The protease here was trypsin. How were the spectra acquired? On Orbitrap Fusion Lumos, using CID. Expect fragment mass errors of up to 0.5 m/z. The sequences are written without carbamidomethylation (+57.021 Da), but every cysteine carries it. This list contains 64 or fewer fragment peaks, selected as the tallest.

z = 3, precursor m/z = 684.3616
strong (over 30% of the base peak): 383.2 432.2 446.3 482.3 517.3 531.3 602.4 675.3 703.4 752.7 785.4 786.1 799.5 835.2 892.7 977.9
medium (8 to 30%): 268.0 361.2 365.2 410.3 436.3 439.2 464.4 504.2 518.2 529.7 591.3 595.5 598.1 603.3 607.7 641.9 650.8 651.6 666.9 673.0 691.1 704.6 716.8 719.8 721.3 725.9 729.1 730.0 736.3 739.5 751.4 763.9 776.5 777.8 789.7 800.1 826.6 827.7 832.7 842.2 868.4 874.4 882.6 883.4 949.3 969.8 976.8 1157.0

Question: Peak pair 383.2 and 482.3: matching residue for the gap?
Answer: That is a gap of 99.1, so it matches valine (V) (residue mass 99.1).

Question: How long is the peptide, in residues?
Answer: Peptide length = 19 residues.

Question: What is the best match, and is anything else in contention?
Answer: PGLDVIRPADANETAVAWR (99%)

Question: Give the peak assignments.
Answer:
| m/z | ion |
|---|---|
| 268.0 | b3 |
| 361.2 | y2 |
| 365.2 | b4-18 |
| 383.2 | b4 |
| 432.2 | y3 |
| 482.3 | b5 |
| 531.3 | y4 |
| 595.5 | b6 or y16(3+) |
| 602.4 | y5 or y11(2+) |
| 650.8 | y12(2+) |
| 675.3 | b13(2+) |
| 703.4 | y6 |
| 704.6 | y6 M+1 |
| 729.1 | y13(2+) |
| 751.4 | b7 |
| 785.4 | y14(2+) |
| 835.2 | y15(2+) |
| 892.7 | y16(2+) |
| 949.3 | y17(2+) |
| 977.9 | y18(2+) |

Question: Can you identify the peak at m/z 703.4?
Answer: The ion at m/z 703.4 is y6, corresponding to the last 6 residues (TAVAWR), charge 1+.